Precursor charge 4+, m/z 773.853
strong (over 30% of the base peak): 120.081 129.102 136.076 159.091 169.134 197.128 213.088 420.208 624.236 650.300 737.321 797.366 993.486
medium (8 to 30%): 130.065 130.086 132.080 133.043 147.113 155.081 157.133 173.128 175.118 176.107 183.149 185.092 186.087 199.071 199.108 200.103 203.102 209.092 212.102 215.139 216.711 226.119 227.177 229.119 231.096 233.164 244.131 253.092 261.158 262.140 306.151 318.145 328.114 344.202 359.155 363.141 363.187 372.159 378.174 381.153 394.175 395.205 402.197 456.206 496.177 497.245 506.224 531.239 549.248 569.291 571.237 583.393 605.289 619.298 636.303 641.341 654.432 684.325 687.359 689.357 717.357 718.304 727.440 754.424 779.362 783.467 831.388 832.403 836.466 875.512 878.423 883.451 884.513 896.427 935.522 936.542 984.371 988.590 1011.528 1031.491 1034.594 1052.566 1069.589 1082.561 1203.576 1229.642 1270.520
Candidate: NEHDQIC[Carbamidomethyl]SWVFDKDPDIPVFTEGTDK [very strong]
Mods: carbamidomethylation on C7; Chemical formula: C136H198N34O47S; Calculated mass: 3091.3869 Da; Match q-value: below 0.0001; Precursor neutral mass: 3091.383 Da
Fragment matches: y1 = 147.113; y2 = 262.140; y3 = 363.187; y4 = 420.208; y5 = 549.248; y6 = 650.300; y7 = 797.366; y8 = 896.427; y9 = 993.486; y9(2+) = 497.245; b3 = 381.153; b4 = 496.177; b5 = 624.236; b6 = 737.321; b8 = 984.371; y1-H2O = 129.102; y1-NH3 = 130.086; y2-H2O = 244.131; y4-H2O = 402.197; y5-H2O = 531.239; y7-H2O = 779.362; y8-H2O = 878.423; y11-H2O = 1203.576; b3-H2O = 363.141; internal DPD = 328.114; internal DKD = 359.155; internal DKDP = 456.206; internal FDKD = 506.224; immonium F = 120.081; immonium C(cam) = 133.043; immonium W = 159.091

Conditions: Species listed for the study: Candida albicans and Proteus mirabilis HI4320. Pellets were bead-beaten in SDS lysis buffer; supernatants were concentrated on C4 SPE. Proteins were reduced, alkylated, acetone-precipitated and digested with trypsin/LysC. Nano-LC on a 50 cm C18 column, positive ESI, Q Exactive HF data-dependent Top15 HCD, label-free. The sample: strain: HI4320; medium: KBM cell culture medium; treatment: none (unconditioned medium); time: 5 h. Digestion was done with trypsin. For these measurements the instrument was Q Exactive HF.